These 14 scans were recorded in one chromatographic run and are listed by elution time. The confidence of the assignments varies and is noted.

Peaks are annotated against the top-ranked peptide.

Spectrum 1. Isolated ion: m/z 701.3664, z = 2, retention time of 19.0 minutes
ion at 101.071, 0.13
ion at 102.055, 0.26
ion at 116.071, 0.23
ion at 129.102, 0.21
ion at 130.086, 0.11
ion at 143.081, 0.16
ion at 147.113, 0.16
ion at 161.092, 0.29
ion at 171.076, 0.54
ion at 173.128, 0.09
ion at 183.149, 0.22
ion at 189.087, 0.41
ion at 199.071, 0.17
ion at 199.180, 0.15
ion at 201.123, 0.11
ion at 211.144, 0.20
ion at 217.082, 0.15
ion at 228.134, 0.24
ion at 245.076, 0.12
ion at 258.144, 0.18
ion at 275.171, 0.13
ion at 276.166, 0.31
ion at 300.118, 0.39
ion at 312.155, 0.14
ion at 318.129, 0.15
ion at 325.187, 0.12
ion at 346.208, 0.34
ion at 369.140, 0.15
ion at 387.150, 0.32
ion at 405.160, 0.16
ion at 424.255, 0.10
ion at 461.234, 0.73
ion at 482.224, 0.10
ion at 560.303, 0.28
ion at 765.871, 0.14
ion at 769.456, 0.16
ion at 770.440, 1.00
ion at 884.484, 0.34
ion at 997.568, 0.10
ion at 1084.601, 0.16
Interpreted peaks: y_1 +K at 147.11, y_2 +Q at 275.17, y_3 +A at 346.21, y_4 +N(deam) at 461.23, y_5 +V at 560.30, y_7 +PL at 770.44, y_8 +N at 884.48, y_9 +L at 997.57, y_10 +S at 1084.60, b_2 +ST at 189.09, b_3 +E at 318.13, b_4 +S at 405.16, y_1-H2O at 129.10, y_1-NH3 at 130.09, y_2-NH3 at 258.14, b_2-H2O at 171.08, b_3-H2O at 300.12, b_4-H2O at 387.15, a_2 at 161.09, internal SL-CO at 173.13, internal PL-CO at 183.15, internal ES-H2O at 199.07, internal SL at 201.12, internal PL at 211.14, internal ES at 217.08, internal LN at 228.13, internal LNP at 325.19, internal NPLV at 424.26, imm. Q at 101.07, imm. E at 102.06
Best candidate: STESLNPLVN(deam)AQK
How sure: 0.98
Formula: C59H100N16O23; Mass error: +2.5 ppm; Taxon: Coprothermobacter proteolyticus; Measured neutral mass: 1400.718 Da; Order not fixed by the main ion series: S1-T2, P7-L8

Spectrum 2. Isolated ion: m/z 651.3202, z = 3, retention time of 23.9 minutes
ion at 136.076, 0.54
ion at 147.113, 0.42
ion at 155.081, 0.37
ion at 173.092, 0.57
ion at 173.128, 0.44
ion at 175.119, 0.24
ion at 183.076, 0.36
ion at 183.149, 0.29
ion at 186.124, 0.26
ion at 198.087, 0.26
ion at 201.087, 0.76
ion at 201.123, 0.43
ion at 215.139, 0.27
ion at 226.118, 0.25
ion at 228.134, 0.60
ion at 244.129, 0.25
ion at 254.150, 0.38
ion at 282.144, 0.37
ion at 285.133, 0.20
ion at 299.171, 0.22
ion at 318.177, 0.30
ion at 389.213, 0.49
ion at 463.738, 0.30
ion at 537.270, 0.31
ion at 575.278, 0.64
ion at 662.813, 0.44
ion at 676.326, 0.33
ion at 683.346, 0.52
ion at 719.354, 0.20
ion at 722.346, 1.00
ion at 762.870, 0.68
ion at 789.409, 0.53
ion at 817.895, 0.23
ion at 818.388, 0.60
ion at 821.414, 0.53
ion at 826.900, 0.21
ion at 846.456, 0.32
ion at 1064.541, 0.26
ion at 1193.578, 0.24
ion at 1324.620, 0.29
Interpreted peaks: y_1 +K at 147.11, y_3 +GN at 318.18, y_4 +A at 389.21, y_6 +GE at 575.28, y_7 +F at 722.35, y_8 +V at 821.41, y_10 +DK at 1064.54, y_11 +E at 1193.58, y_12 +M at 1324.62, y_12^2+ at 662.81, y_13^2+ +I at 719.35, y_14^2+ +S at 762.87, y_15^2+ +Q at 826.90, b_2 +Q(deam)A at 201.09, b_15^2+ at 817.90, y_2-NH3 at 244.13, y_15-NH3^2+ at 818.39, b_2-H2O at 183.08, b_3-H2O at 282.14, a_2 at 173.09, internal SI-CO at 173.13, internal SI at 201.12, internal VQ at 228.13, internal AVQ at 299.17
Best candidate: Q(deam)AVQSIMEDKVFGEAGNK
How sure: 0.95
Formula: C83H134N22O30S; Mass error: +1.6 ppm; Taxon: Acetivibrio thermocellus; Measured neutral mass: 1950.939 Da; Order not fixed by the main ion series: Q1-A2, D9-K10, G13-E14, G16-N17

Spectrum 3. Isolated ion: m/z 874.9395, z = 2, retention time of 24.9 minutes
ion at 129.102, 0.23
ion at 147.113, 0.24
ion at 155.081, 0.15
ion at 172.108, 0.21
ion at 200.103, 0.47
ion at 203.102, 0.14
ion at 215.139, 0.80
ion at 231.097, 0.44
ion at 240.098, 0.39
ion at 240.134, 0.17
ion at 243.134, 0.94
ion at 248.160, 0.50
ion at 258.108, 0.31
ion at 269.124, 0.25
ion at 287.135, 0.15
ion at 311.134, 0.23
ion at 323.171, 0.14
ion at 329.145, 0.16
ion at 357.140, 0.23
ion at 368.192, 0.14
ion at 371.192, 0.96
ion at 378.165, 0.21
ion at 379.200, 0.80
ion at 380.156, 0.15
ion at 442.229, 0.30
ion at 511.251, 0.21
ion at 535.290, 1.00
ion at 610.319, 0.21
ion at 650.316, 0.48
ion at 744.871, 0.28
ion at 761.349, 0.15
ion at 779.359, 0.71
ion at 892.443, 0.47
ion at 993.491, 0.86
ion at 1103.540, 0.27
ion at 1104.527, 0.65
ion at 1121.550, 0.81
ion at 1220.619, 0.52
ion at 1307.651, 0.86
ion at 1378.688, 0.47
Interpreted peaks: y_1 +K at 147.11, y_2 +T at 248.16, y_3 +M at 379.20, y_5 +GV at 535.29, y_6 +N(deam) at 650.32, y_7 +E at 779.36, y_8 +I at 892.44, y_9 +T at 993.49, y_10 +Q at 1121.55, y_11 +V at 1220.62, y_12 +S at 1307.65, y_13 +A at 1378.69, b_2 +LE at 243.13, b_3 +Q at 371.19, b_4 +A at 442.23, y_1-H2O at 129.10, y_7-H2O at 761.35, y_10-H2O at 1103.54, y_10-NH3 at 1104.53, y_14-H2O^2+ at 744.87, b_5-H2O at 511.25, b_6-H2O at 610.32, a_2 at 215.14, internal QA-CO at 172.11, internal QA at 200.10, internal EQ-H2O at 240.10, internal EQ at 258.11, internal QAS-H2O at 269.12, internal QAS at 287.14, internal EQA-H2O at 311.13, internal EQA at 329.15
Best candidate: LEQASVQTIEN(deam)GVMTK
How sure: 0.99
Formula: C73H125N19O28S; Mass error: -1.0 ppm; Taxon: Acetivibrio thermocellus; Measured neutral mass: 1747.864 Da; Order not fixed by the main ion series: L1-E2, G12-V13

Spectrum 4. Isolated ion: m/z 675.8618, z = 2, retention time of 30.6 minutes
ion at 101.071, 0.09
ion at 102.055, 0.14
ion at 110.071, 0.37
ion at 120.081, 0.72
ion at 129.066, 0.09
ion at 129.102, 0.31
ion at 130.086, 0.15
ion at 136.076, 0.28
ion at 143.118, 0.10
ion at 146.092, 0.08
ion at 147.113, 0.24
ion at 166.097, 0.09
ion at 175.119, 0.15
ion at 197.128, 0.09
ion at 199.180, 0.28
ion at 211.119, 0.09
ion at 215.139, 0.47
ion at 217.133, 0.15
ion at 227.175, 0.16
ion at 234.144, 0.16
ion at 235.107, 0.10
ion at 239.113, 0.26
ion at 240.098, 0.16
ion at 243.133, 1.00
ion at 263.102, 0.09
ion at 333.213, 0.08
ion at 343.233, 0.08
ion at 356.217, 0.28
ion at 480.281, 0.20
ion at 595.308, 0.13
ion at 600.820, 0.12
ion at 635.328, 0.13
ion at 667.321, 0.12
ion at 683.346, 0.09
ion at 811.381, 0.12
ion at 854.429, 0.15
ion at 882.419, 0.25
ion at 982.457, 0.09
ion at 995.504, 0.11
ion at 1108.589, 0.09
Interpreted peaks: y_1 +K at 147.11, y_2 +S at 234.14, y_3 +V at 333.21, y_4 +F at 480.28, y_5 +N(deam) at 595.31, y_7 +SE at 811.38, y_8 +A at 882.42, y_9 +I at 995.50, y_10 +L at 1108.59, b_2 +IE at 243.13, b_3 +L at 356.22, y_1-H2O at 129.10, y_1-NH3 at 130.09, a_2 at 215.14, internal LI-CO at 199.18, internal LI at 227.18, internal N(deam)F-CO at 235.11, internal N(deam)F at 263.10, imm. E at 102.06, imm. F at 120.08
Best candidate: IELIASEN(deam)FVSK
How sure: 0.99
Formula: C61H99N13O21; Mass error: +0.9 ppm; Measured neutral mass: 1349.709 Da; Order not fixed by the main ion series: I1-E2, S6-E7

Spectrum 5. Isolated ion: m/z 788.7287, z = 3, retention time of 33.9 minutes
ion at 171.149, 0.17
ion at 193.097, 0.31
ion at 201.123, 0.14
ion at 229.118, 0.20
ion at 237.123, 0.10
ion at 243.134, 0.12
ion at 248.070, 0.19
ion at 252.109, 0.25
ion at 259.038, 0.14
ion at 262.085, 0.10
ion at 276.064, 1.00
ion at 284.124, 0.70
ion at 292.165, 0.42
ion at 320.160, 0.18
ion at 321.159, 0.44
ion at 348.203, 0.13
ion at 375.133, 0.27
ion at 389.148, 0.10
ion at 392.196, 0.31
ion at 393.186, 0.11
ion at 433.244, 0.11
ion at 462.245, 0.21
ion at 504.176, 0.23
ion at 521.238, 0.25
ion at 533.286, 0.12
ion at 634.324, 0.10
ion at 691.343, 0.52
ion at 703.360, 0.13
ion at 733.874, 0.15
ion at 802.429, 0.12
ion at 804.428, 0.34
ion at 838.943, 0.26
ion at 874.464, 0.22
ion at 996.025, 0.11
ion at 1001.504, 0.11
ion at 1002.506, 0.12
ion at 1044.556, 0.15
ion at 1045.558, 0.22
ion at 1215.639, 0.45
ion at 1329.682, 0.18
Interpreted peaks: y_2 +C(pam)K at 321.16, y_3 +A at 392.20, y_4 +E at 521.24, y_5 +I at 634.32, y_6 +G at 691.34, y_7 +I at 804.43, y_11 at 1215.64, y_12 +N at 1329.68, y_13^2+ +H at 733.87, y_15^2+ +PL at 838.94, y_16^2+ +A at 874.46, b_2 +DC(cam) at 276.06, b_3 +V at 375.13, b_4 +E at 504.18, a_2 at 248.07, internal VE-CO at 201.12, internal VE at 229.12, internal EL at 243.13, internal HN at 252.11, internal PLH at 348.20, internal C(cam)VE at 389.15, internal PLHN at 462.25
Best candidate: DC(cam)VELAPLHNPSNIIGIEAC(pam)K
How sure: 0.75
Close rivals: something else (0.25)
Measured neutral mass: 2363.164 Da

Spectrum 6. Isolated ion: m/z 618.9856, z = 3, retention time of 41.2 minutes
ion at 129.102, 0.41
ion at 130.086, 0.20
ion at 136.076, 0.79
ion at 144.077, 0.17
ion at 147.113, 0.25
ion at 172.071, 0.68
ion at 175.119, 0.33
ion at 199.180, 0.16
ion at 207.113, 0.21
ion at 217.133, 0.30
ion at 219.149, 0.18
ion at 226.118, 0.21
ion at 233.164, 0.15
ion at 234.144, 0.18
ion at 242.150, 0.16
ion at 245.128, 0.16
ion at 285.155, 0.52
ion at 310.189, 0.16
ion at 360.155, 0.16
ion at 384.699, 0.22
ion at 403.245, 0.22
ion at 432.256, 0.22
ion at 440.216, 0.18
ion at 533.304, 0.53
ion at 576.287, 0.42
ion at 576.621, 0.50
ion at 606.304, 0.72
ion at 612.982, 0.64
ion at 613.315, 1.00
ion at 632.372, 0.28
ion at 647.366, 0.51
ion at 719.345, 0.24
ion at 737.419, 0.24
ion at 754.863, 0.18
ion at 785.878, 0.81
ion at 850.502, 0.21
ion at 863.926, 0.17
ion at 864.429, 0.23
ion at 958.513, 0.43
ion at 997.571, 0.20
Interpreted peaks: y_1 +K at 147.11, y_2 +S at 234.14, b_3 +VFR at 403.25, b_5 +PF at 647.37, b_8 +PVD at 958.51, b_12^2+ at 719.35, b_13^2+ +A at 754.86, y_1-H2O at 129.10, y_1-NH3 at 130.09, y_8-H2O^2+ at 440.22, a_2 at 219.15, prec-H2O^3+ at 612.98, prec-NH3^3+ at 613.32
Best candidate: VFRPFPVDELAQALSK with a calcium ion in place of two protons (+37.947 Da); the site is not settled
How sure: 0.40
Close rivals: something else (0.60)
Measured neutral mass: 1853.935 Da

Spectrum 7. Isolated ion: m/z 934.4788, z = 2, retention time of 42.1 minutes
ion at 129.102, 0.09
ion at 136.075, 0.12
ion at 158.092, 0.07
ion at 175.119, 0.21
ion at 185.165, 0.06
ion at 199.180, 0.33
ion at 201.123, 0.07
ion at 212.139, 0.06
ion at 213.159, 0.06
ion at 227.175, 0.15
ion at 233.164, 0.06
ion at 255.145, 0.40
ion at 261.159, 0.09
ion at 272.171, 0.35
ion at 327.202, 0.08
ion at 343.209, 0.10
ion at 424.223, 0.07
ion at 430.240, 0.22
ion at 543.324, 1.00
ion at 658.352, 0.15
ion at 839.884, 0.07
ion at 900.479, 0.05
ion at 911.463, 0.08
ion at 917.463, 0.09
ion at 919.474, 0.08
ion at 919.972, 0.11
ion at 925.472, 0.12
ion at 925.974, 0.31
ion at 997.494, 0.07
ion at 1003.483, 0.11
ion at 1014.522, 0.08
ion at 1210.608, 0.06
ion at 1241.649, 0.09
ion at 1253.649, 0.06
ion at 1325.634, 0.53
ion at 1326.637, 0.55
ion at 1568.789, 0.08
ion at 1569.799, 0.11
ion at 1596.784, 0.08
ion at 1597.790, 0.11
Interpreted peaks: none
Best candidate: no reliable match
Measured neutral mass: 1866.943 Da

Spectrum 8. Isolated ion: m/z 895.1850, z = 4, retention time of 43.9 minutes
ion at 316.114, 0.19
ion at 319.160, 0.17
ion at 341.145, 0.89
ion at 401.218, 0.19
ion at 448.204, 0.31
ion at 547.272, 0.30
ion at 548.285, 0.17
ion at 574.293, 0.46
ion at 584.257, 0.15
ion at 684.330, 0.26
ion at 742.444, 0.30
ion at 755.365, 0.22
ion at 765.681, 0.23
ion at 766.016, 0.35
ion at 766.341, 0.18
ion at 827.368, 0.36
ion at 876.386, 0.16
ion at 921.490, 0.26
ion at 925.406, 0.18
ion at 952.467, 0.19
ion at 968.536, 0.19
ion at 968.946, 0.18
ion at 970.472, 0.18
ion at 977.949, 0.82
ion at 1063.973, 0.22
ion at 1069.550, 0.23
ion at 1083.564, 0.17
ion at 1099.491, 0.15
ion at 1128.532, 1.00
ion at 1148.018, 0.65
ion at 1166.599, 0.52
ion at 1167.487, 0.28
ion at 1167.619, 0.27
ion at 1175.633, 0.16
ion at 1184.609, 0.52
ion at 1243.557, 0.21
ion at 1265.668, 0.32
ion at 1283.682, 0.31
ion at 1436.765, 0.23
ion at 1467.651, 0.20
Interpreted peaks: y_3 +DGK at 319.16, y_4 +E at 448.20, y_5 +V at 547.27, y_6 +H at 684.33, y_7 +A at 755.37, y_10 +PFE at 1128.53, y_11 +D at 1243.56, y_13 +SH at 1467.65, y_17^2+ at 977.95, y_19^2+ +GD at 1063.97, y_20^2+ +A at 1099.49, y_21^2+ +P at 1148.02, y_21^3+ at 765.68, b_3 +TLW at 401.22, b_4 +F at 548.29, b_8 at 968.54, b_9 +D at 1083.56, b_10 +T at 1184.61, b_11 +V at 1283.68, y_17-H2O^2+ at 968.95, b_10-H2O at 1166.60, b_11-H2O at 1265.67, internal PAGD at 341.15, y_21^3+ M+1 at 766.02
Best candidate: TLWFIGHLDTVPAGDPSLW(kyn)SHDPFEAHVEDGK
How sure: 0.35
Close rivals: something else (0.65)
Measured neutral mass: 3576.711 Da

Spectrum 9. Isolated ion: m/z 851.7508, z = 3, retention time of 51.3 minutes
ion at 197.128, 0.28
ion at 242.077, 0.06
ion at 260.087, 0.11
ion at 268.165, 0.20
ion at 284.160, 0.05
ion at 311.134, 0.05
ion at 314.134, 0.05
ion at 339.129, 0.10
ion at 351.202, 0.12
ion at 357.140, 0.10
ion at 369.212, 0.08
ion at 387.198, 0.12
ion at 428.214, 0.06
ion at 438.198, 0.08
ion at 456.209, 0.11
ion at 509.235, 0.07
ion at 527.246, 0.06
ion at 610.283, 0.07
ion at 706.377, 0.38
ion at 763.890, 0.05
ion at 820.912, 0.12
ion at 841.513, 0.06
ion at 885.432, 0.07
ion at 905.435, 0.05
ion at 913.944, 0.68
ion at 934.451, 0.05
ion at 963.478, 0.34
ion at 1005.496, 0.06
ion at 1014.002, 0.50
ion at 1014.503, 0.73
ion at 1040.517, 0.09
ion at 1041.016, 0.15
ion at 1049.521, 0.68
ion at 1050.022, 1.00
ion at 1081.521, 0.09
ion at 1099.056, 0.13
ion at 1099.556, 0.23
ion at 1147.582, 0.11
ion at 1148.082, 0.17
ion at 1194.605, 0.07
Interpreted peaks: y_3 +PDR at 387.20, y_11^2+ at 706.38, y_12^2+ +D at 763.89, y_13^2+ +N at 820.91, y_14^2+ +E at 885.43, y_15^2+ +G at 913.94, y_16^2+ +V at 963.48, y_17^2+ +T at 1014.00, y_18^2+ +A at 1049.52, y_19^2+ +V at 1099.06, y_20^2+ +P at 1147.58, b_3 +N(deam)GS at 260.09, b_4 +P at 357.14, b_5 +V at 456.21, b_6 +A at 527.25, y_7-NH3 at 934.45, y_8-NH3 at 1081.52, y_9-NH3 at 1194.61, y_15-NH3^2+ at 905.44, y_17-NH3^2+ at 1005.50, y_18-H2O^2+ at 1040.52, y_18-NH3^2+ at 1041.02, b_3-H2O at 242.08, b_4-H2O at 339.13, b_5-H2O at 438.20, b_6-H2O at 509.24, b_7-H2O at 610.28, a_5 at 428.21, internal PV at 197.13, internal PVA at 268.17, internal SPV at 284.16, internal PVAT at 369.21, y_17^2+ M+1 at 1014.50, y_18^2+ M+1 at 1050.02, y_19^2+ M+1 at 1099.56, y_20^2+ M+1 at 1148.08
Best candidate: N(deam)GSPVATVGENDSIIFFNFRPDR
How sure: 0.99
Formula: C113H169N31O37; Mass error: +0.4 ppm; Taxon: Acetivibrio thermocellus; Measured neutral mass: 2552.231 Da; Order not fixed by the main ion series: N1-S3, S13-R20, P21-R23

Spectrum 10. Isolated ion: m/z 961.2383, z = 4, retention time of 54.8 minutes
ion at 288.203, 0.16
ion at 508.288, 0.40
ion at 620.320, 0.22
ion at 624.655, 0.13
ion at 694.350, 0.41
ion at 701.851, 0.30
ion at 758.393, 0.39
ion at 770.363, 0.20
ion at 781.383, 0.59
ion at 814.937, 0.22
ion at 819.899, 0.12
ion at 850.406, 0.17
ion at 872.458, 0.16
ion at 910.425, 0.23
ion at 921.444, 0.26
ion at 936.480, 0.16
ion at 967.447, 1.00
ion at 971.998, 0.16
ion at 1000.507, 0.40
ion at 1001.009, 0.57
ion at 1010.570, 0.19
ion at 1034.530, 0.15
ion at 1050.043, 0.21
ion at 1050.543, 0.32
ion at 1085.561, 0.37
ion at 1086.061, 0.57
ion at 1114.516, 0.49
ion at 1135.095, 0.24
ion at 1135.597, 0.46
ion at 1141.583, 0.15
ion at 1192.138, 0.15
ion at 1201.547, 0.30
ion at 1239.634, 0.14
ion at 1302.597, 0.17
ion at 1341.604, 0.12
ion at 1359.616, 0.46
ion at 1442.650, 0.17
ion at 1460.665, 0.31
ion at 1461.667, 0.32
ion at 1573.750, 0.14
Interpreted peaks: y_2 +LR at 288.20, y_4 +GY at 508.29, y_6 +GE at 694.35, y_7 +S at 781.38, y_8 +E at 910.43, y_9 +G at 967.45, y_10 +F at 1114.52, y_11 +S at 1201.55, y_12 +T at 1302.60, y_13 +G at 1359.62, y_14 +T at 1460.67, y_15 +L at 1573.75, b_11 at 1239.63, b_11^2+ at 620.32, b_12^2+ +Y at 701.85, b_13^2+ +L at 758.39, b_14^2+ +L at 814.94, b_16^2+ +NE at 936.48, b_16^3+ at 624.66, b_17^2+ +A at 972.00, b_18^2+ +G at 1000.51, b_19^2+ +V at 1050.04, b_20^2+ +A at 1085.56, b_21^2+ +V at 1135.10, y_13-H2O at 1341.60, y_14-H2O at 1442.65, b_18^2+ M+1 at 1001.01, b_19^2+ M+1 at 1050.54, b_20^2+ M+1 at 1086.06, b_21^2+ M+1 at 1135.60, y_14 M+1 at 1461.67
Best candidate: KLNRPSN(deam)EVAEYLLNEAGVAVLTGTSFGESGEGYLR
How sure: 0.45
Close rivals: KLN(deam)RPSNEVAEYLLNEAGVAVLTGTSFGESGEGYLR (0.45)
These differ only in where the modification sits.
Taxon: Coprothermobacter proteolyticus; Measured neutral mass: 3840.924 Da

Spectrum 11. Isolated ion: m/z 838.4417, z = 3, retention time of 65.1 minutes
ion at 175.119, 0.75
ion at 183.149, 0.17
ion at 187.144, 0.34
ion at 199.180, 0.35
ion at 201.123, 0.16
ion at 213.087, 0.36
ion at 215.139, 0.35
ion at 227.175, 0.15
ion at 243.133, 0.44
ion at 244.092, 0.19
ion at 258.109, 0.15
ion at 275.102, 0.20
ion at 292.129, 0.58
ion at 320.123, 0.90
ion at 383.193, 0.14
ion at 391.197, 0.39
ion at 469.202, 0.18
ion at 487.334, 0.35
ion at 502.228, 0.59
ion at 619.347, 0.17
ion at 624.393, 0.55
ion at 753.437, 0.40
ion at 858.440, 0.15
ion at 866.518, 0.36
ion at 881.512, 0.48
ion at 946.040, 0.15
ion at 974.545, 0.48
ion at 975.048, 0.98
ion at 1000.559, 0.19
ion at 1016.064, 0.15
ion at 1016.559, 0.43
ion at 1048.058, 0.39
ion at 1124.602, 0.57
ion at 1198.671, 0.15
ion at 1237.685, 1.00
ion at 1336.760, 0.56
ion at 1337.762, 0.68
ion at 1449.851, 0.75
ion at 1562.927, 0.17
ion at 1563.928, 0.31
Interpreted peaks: none
Best candidate: unknown
Measured neutral mass: 2512.303 Da

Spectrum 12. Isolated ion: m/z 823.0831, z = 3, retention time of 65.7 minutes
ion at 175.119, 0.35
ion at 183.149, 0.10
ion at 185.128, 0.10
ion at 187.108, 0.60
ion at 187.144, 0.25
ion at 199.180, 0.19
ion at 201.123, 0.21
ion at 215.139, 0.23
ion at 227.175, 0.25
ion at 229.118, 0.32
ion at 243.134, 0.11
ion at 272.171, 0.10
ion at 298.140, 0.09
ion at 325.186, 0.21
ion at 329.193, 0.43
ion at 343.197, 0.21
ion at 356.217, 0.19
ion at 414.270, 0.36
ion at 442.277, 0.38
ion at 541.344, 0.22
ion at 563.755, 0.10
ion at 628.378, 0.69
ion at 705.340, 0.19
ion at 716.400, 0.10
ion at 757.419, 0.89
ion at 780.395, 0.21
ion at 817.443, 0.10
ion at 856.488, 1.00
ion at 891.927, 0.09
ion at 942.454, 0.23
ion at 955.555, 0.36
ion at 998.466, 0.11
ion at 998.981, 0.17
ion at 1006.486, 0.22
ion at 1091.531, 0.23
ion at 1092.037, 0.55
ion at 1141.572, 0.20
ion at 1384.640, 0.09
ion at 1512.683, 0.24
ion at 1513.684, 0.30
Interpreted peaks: y_1 +R at 175.12, y_2 +P at 272.17, y_3 +G at 329.19, y_4 +I at 442.28, y_5 +V at 541.34, y_6 +S at 628.38, y_7 +E at 757.42, y_8 +V at 856.49, y_9 +V at 955.56, y_16^2+ at 891.93, y_17^2+ +T at 942.45, y_18^2+ +Q at 1006.49, y_20^2+ +GL at 1091.53, b_2 +SV at 187.11, b_4 +VG at 343.20, b_14 at 1512.68, b_4-H2O at 325.19, internal ID-CO at 201.12, internal ID at 229.12, y_20^2+ M+1 at 1092.04, b_14 M+1 at 1513.68
Best candidate: SVVGLQTFIDDDAEVVESVIGPR and a sodium ion in place of a proton (+21.982 Da), position not fixed by the fragments
How sure: 0.90
Taxon: Coprothermobacter proteolyticus; Measured neutral mass: 2466.227 Da

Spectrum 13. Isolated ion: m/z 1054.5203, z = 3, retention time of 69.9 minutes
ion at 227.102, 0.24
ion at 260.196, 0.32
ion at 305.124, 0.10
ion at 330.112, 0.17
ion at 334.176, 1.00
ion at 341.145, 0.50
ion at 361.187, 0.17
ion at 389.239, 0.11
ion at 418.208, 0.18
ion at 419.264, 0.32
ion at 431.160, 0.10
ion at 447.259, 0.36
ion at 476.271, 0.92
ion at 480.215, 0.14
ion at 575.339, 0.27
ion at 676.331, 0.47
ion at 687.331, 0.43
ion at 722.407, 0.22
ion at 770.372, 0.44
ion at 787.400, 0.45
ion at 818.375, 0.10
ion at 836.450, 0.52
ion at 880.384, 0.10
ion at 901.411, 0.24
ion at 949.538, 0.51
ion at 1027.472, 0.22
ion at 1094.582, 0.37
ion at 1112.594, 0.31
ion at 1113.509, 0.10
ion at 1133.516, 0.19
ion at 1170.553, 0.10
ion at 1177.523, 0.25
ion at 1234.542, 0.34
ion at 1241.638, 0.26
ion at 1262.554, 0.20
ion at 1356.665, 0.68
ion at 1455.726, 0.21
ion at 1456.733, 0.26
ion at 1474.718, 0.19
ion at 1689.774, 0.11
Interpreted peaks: y_2 +LK at 260.20, y_3 +E at 389.24, y_4 +S at 476.27, y_5 +V at 575.34, y_6 +F at 722.41, y_7 +N at 836.45, y_8 +L at 949.54, y_9 +Y at 1112.59, y_10 +E at 1241.64, y_11 +D at 1356.67, y_12 +V at 1455.73, b_3 +IGY at 334.18, b_4 +L at 447.26, b_7 +PEN at 787.40, b_10 +PPL at 1094.58, b_7-NH3 at 770.37, a_4 at 419.26, internal PE at 227.10, internal PEN at 341.15, internal NFV at 361.19, internal PPLYTD at 687.33, y_12 M+1 at 1456.73
Best candidate: IGYLPENPPLYTDMTVDEYLNFVSELK via the M+1 peak
How sure: 0.99
Formula: C146H218N30O46S; Taxon: Acetivibrio thermocellus; Measured neutral mass: 3160.539 Da (M+1 peak); Order not fixed by the main ion series: I1-Y3, P5-N7, P8-L10, Y11-T15, L26-K27

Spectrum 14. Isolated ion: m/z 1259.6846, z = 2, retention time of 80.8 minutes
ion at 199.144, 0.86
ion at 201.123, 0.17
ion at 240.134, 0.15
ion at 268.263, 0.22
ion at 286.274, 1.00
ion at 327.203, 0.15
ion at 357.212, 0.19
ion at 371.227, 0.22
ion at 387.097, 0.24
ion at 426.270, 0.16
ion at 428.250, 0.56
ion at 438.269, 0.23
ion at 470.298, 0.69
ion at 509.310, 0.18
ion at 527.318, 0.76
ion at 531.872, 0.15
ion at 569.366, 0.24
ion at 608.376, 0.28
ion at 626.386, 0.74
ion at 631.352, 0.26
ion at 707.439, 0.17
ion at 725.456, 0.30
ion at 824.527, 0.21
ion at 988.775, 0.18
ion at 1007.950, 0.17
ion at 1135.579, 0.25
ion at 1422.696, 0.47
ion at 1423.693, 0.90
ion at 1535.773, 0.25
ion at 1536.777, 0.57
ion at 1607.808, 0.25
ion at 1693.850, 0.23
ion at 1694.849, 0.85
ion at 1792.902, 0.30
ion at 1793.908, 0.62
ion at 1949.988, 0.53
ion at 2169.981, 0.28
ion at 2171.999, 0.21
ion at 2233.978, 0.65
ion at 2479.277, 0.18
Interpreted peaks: y_5 at 631.35, y_9 at 1135.58, y_12 +GTE at 1422.70, y_13 +L at 1535.77, y_15 +SA at 1693.85, y_16 +V at 1792.90, b_2 +VV at 199.14, b_6 at 569.37, b_7 +G at 626.39, b_8 +V at 725.46, b_9 +V at 824.53, y_4-NH3 at 428.25, b_5-H2O at 438.27, b_7-H2O at 608.38, b_8-H2O at 707.44, internal GLGV at 327.20, internal VVTG at 357.21, internal VTGL at 371.23, y_12 M+1 at 1423.69, y_13 M+1 at 1536.78, y_15 M+1 at 1694.85, y_16 M+1 at 1793.91
Best candidate: VVVTGLGVVSALGTEIDEFWNAIK via the M+1 peak
How sure: 0.90
Formula: C116H185N27O35; Taxon: Acetivibrio thermocellus; Measured neutral mass: 2517.355 Da (M+1 peak); Order not fixed by the main ion series: V3-L6, S10-A11, G13-E15, I16-F19, W20-K24

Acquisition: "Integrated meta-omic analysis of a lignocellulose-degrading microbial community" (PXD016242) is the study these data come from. Sample details: organism: SEM1b microbial consortium (Ruminiclostridium thermocellum, Coprothermobacter proteolyticus, Methanothermobacter thermautotrophicus and others); material: cells from culture; medium: spruce cellulose medium; time: 13 h. The proteins had been digested by trypsin. Acquired on Q Exactive with HCD.